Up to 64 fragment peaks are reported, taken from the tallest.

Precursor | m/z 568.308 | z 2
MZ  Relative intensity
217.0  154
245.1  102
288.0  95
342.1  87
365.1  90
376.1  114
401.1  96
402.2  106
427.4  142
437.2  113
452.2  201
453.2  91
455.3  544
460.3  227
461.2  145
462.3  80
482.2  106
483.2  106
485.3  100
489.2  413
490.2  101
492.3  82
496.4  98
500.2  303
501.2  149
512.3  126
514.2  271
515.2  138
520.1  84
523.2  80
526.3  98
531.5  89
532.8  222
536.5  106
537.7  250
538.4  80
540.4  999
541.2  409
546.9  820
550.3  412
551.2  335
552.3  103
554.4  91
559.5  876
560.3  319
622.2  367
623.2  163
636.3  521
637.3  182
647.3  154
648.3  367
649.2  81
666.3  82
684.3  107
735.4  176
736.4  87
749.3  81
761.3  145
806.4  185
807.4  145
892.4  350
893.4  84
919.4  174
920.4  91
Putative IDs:
1. TDLGLFSVQR (very strong, 99%)
Mods: none
Elemental formula: C50H82N14O16
Calculated mass: 1134.6033 Da
Bond coverage: 6 of 9
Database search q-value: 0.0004
Order taken from the database: T1-D2, V8-R10
Fragment ions:
mz,ion
402.2,y3
489.2,y4
636.3,y5
749.3,y6
806.4,y7
919.4,y8
460.3,y8^2
217.0,b2
500.2,b5
647.3,b6
482.2,b5-18
559.5,precursor-18^2
490.2,y4 iso1
637.3,y5 iso1
920.4,y8 iso1

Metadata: Conditions of this sample: run type: standard; material: synthetic tryptic peptide pool. Mass spectrometer Orbitrap Fusion ETD, fragmentation CID. Low-resolution MS/MS; allow 0.5 m/z on fragment masses. These are synthetic peptides, not a digest.